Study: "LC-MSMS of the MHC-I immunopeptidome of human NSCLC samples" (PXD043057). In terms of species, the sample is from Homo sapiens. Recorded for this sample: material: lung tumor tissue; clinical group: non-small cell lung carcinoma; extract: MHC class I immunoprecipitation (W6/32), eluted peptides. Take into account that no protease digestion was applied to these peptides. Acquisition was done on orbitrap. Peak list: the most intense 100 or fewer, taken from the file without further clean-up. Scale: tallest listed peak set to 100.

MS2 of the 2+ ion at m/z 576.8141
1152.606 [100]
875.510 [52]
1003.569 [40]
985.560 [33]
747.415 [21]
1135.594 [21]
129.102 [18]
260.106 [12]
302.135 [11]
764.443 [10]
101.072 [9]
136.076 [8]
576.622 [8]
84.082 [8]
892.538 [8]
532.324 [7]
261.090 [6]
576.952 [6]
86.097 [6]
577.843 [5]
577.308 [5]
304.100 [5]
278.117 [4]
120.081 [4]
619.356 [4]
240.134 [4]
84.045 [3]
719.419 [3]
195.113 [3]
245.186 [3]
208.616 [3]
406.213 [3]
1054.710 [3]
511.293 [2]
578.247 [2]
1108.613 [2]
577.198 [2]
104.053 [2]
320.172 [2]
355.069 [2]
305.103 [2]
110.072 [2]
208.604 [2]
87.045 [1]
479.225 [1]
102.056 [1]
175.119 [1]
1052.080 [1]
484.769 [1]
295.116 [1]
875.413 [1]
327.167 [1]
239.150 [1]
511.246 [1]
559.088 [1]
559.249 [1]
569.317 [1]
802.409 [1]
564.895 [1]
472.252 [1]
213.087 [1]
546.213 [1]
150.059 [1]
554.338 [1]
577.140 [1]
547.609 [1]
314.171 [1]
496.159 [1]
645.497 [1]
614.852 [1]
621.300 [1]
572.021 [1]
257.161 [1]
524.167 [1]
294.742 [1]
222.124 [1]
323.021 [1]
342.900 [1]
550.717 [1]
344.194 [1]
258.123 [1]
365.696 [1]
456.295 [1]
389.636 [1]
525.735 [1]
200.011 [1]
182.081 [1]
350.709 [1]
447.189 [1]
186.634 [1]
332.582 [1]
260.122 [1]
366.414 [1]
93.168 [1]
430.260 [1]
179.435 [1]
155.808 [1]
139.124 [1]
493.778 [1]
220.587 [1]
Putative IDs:
* YRIVSQKQM	99%
Elemental formula: C50H85N15O14S
Error: +1.3 ppm
Explained intensity: 46%
Backbone bonds with an ion: 6 of 8
Measured neutral mass: 1151.614 Da
Stretches of unproven order: Y1-R2, I3-V4
Marked peaks: 875.510 b7 | 1003.569 b8 | 985.560 b8-18 | 747.415 b6 | 260.106 y2-18 | 101.072 imm. Q | 136.076 imm. Y | 84.082 imm. K-17 | 532.324 b4 | 261.090 y2-17 | 86.097 imm. L/I | 278.117 y2 | 619.356 b5 | 84.045 imm. Q-17 | 719.419 a6 | 406.213 y3 | 104.053 imm. M | 320.172 b2 | 472.252 int(SQKQ) | 150.059 y1 | 621.300 y5 | 257.161 int(QK) | 344.194 int(SQK) | 365.696 b6-17^2 | 456.295 int(RIVS) | 493.778 b8-17^2